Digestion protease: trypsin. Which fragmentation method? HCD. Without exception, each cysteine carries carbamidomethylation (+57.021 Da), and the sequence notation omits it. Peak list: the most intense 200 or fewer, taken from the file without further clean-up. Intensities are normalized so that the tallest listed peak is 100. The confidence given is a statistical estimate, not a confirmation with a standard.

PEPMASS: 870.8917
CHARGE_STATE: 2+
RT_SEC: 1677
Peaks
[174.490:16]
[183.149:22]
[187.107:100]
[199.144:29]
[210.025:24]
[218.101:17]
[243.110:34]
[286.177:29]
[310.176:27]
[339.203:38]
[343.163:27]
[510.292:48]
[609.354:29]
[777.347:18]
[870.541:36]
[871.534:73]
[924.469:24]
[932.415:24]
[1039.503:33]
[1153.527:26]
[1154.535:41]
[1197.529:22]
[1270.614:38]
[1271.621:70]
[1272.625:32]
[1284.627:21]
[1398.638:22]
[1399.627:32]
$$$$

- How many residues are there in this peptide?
  A total of 15 residues.

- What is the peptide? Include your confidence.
  DVQNMNDAEDVSLYK
Certainty: near certain, 99%

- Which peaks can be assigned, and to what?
  310.176 (y2), 510.292 (y4), 609.354 (y5), 924.469 (y8), 1039.503 (y9), 1153.527 (y10), 1398.638 (y12), 343.163 (b3), 187.107 (a2), 243.110 (int QN)

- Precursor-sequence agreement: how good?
  m/z calculated: 870.8909. Resulting error: +0.9 ppm.